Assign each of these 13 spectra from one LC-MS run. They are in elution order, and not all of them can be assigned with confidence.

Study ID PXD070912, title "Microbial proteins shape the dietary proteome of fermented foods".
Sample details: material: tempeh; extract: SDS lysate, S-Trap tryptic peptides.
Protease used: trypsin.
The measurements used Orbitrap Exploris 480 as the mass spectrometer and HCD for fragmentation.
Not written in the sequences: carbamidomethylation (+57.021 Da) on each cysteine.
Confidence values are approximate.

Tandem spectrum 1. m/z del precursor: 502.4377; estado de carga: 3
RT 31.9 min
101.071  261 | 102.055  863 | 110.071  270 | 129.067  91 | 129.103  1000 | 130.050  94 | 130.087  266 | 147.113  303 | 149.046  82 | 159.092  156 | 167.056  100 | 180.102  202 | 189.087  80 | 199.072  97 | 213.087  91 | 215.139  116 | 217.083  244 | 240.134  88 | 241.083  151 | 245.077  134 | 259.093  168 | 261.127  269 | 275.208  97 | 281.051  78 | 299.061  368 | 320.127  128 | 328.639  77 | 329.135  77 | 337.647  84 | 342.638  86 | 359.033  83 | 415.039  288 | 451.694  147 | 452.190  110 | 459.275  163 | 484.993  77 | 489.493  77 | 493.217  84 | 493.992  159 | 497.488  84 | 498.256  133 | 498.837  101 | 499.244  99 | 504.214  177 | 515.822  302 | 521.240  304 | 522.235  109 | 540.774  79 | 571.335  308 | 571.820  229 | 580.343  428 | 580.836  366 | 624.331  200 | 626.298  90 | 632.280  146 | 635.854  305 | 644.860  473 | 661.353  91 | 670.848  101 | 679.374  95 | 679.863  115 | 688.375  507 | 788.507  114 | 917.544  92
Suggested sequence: no confident match
Precursor neutral mass: 1504.291 Da

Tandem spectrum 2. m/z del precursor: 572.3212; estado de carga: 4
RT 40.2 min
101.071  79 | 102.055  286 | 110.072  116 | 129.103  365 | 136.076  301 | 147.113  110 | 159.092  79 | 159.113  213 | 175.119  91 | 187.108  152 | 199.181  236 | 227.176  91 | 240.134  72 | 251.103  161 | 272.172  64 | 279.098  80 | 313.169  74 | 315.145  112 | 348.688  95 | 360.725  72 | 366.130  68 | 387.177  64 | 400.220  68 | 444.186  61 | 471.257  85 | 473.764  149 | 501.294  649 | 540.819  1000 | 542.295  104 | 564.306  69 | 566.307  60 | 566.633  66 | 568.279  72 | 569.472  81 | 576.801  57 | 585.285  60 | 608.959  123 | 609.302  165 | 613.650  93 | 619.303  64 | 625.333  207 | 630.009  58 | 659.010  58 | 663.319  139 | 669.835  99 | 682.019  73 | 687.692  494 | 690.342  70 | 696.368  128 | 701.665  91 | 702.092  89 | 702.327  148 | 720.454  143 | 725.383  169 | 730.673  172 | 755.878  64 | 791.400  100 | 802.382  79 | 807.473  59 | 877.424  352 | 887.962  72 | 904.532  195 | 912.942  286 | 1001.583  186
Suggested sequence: not identified
Precursor neutral mass: 2285.256 Da

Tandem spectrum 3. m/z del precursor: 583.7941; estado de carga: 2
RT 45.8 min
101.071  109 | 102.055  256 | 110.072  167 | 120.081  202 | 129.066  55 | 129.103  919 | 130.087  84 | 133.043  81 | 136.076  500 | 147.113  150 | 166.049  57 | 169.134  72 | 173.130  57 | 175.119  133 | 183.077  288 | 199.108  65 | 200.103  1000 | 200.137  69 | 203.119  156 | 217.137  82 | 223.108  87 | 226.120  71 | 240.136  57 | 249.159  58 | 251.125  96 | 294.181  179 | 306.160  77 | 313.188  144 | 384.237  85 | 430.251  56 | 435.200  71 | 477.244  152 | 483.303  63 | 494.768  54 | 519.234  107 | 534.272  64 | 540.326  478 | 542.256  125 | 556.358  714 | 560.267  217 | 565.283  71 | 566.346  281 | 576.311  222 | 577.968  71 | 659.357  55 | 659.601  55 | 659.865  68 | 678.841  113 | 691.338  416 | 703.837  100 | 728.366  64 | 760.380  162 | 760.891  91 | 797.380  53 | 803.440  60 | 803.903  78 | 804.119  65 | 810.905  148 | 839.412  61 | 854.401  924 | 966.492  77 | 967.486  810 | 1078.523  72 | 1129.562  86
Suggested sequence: AQIYDVSQSR
P(correct): 95%
Formula: C49H79N15O18
Explained intensity: 41%
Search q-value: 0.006
Precursor neutral mass: 1165.574 Da
Labelled peaks:
175.12  y1
477.24  y4
576.31  y5
691.34  y6
854.40  y7
967.49  y8
200.10  b2
313.19  b3
1078.52  y9-NH3
183.08  b2-NH3
101.07  immonium Q
136.08  immonium Y

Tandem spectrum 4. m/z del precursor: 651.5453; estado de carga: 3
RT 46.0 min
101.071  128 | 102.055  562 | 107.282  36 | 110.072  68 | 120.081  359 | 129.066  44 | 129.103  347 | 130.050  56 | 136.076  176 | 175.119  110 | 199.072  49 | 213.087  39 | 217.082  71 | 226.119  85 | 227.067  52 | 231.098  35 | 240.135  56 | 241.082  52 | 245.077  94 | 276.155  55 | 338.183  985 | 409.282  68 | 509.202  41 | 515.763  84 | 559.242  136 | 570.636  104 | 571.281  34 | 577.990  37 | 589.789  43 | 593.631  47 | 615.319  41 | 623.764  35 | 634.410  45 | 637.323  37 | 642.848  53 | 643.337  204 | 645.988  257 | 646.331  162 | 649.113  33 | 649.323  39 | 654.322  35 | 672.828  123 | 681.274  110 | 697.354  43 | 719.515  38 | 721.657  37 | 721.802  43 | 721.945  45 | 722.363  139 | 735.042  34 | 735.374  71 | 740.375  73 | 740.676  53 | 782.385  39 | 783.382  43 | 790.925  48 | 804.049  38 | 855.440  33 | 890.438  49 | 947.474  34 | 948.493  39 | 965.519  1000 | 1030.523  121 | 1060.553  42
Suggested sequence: unknown
Precursor neutral mass: 1951.614 Da

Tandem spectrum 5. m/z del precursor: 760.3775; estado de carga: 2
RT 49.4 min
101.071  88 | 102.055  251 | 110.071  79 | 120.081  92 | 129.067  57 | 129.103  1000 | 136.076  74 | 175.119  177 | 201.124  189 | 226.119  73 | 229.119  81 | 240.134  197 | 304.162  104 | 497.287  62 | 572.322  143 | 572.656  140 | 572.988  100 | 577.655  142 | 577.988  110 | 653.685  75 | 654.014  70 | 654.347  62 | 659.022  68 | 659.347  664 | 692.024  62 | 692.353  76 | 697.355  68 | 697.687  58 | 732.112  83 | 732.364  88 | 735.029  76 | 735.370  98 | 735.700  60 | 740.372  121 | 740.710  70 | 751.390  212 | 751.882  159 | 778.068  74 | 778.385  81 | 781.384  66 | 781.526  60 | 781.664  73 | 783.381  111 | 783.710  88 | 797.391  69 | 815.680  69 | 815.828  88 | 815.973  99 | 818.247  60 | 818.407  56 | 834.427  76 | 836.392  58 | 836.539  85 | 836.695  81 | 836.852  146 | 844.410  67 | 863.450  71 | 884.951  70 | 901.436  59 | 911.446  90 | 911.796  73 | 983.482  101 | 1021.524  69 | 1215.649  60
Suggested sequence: KEKWSSHGGNHPR
P(correct): 35%
Precursor neutral mass: 1518.740 Da
Labelled peaks:
175.12  y1
572.32  b4
659.35  b5
240.13  b2-H2O
102.06  immonium E
110.07  immonium H

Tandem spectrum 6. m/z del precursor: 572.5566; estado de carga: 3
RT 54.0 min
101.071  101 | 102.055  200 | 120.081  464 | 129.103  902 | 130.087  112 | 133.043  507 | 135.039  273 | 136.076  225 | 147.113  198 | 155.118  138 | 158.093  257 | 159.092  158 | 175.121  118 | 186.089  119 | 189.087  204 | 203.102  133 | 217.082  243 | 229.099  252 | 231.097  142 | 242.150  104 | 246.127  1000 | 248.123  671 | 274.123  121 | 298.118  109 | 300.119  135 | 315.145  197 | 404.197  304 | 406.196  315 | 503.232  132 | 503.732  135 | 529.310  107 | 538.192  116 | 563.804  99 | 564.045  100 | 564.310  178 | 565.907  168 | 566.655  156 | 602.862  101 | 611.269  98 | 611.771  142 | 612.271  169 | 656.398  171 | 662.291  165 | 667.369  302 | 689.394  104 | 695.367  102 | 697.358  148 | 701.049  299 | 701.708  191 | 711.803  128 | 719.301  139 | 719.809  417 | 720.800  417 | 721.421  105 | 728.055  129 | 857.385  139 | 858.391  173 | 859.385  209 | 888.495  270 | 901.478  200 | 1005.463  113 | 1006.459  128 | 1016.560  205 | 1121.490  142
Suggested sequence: no confident match
Precursor neutral mass: 1714.648 Da

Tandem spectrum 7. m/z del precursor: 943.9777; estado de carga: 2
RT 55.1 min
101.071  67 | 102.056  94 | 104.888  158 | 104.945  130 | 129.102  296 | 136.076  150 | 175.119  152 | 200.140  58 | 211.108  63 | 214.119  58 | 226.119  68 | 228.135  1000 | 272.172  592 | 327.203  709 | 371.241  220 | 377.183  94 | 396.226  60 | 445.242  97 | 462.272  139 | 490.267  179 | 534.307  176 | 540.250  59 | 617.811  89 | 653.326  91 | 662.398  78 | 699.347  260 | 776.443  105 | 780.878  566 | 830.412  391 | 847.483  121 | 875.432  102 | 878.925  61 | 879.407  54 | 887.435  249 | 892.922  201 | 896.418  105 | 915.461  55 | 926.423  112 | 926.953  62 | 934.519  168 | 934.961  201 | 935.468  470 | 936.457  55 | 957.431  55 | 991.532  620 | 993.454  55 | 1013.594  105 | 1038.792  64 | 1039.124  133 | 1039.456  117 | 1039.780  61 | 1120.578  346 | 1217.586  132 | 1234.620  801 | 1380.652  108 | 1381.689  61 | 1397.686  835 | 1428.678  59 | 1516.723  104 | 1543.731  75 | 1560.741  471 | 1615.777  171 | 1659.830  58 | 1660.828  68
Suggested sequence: no reliable match
Precursor neutral mass: 1885.941 Da

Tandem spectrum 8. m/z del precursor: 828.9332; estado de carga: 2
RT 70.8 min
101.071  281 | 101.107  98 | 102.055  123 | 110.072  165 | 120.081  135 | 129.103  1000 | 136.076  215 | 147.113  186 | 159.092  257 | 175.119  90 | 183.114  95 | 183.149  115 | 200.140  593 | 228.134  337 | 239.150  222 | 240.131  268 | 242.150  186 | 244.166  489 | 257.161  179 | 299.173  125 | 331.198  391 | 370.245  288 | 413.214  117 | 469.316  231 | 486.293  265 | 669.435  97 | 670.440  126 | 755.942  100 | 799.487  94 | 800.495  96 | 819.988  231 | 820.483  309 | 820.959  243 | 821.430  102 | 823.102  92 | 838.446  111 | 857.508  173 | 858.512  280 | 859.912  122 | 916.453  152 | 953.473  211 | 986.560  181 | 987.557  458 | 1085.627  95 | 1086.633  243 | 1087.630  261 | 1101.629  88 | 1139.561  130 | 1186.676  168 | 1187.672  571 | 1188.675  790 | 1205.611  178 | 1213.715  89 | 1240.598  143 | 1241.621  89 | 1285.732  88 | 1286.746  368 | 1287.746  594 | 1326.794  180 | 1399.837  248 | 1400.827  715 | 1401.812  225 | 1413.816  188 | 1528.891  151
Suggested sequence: no peptide assigned
Precursor neutral mass: 1655.852 Da
Part of the spectrum fits: KQIVTVEGGLSVISPK, 2+, precursor 827.99. Ions: y1 147.11, y2 244.17, b2 257.16, y3 331.20, b3 370.25, b4 469.32, y9 857.51, y11 1085.63, y13 1285.73

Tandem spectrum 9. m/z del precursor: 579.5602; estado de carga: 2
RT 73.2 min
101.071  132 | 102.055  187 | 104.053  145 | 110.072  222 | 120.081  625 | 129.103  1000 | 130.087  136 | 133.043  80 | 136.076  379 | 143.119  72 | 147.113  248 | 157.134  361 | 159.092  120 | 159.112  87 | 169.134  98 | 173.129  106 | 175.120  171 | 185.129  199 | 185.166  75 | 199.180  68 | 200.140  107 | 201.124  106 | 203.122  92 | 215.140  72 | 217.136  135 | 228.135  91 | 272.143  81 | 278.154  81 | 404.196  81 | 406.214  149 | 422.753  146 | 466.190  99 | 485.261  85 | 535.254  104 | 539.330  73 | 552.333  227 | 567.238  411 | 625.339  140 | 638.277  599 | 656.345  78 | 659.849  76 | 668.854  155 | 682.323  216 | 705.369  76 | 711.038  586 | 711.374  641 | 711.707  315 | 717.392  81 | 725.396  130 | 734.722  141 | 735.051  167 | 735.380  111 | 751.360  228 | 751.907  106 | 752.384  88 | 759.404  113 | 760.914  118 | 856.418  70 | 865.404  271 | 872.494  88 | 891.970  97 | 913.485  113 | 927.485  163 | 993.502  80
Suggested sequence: unidentified
Precursor neutral mass: 1157.106 Da
Part of the spectrum fits: KMEKELINLATMCR, 3+, precursor 579.64. Ions: y1 175.12, y3 466.19, y4 567.24, y5 638.28, y6 751.36, b6 759.40, y7 865.40, b7 872.49

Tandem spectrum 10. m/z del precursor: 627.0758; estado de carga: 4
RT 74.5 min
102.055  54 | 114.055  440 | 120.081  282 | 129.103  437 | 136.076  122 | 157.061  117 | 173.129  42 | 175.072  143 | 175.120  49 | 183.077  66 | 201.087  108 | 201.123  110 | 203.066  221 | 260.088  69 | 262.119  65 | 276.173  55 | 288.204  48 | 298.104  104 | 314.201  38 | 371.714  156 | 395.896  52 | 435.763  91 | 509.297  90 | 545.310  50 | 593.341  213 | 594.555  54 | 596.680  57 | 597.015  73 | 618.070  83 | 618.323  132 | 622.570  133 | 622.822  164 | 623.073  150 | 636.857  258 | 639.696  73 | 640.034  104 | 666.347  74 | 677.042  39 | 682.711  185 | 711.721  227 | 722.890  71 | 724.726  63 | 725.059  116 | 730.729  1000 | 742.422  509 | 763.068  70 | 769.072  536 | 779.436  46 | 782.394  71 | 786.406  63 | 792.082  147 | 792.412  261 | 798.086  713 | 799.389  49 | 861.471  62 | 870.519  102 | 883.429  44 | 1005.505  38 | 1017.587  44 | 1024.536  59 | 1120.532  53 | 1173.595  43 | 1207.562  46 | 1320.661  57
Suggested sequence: no peptide assigned
Precursor neutral mass: 2504.274 Da

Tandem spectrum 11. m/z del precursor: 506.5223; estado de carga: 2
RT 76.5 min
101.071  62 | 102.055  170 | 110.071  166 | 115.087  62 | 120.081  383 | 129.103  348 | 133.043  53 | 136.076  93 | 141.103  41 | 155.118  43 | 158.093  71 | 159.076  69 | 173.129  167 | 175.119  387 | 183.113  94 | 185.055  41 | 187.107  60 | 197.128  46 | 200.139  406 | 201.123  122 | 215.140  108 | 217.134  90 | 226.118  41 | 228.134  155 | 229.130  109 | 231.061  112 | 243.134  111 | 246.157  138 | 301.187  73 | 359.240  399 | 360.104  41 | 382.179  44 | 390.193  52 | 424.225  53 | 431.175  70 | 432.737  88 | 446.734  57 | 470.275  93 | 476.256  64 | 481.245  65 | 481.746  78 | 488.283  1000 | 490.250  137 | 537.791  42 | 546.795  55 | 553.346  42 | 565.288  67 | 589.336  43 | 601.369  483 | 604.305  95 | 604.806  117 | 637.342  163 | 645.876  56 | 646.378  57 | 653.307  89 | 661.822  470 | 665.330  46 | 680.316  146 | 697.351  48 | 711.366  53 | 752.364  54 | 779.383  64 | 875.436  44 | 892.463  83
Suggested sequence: no confident match
Precursor neutral mass: 1011.030 Da

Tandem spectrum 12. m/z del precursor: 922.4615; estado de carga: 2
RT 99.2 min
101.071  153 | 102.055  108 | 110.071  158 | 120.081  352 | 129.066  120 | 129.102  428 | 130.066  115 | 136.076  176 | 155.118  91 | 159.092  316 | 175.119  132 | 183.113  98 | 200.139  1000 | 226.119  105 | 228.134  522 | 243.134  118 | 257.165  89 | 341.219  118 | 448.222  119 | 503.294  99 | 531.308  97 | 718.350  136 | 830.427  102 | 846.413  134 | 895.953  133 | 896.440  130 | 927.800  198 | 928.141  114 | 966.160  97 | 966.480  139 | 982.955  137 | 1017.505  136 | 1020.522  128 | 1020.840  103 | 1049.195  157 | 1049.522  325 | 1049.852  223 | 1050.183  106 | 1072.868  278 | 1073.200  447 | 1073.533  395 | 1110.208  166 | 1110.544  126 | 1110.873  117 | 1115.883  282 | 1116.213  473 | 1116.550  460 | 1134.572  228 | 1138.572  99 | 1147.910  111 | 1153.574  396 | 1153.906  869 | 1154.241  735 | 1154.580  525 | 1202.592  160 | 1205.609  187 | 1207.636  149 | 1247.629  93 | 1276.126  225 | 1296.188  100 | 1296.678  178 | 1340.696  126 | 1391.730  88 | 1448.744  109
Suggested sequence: unassigned
Precursor neutral mass: 1842.908 Da

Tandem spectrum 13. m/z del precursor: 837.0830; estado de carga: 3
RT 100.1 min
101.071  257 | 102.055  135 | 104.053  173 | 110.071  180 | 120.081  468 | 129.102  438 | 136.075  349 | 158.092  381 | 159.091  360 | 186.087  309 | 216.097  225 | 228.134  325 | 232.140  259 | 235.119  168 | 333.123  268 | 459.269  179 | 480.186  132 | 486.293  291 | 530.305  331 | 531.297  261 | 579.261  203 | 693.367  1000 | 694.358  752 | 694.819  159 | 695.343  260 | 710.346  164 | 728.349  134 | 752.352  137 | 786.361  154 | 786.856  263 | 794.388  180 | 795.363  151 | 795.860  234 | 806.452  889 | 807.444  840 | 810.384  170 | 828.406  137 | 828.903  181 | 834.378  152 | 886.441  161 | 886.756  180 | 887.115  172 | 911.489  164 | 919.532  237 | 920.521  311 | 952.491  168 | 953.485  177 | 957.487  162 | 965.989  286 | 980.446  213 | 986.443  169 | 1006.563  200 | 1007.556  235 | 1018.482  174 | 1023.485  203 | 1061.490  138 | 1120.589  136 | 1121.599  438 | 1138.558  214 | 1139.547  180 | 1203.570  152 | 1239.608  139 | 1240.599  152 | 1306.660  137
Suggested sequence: not identified
Precursor neutral mass: 2508.227 Da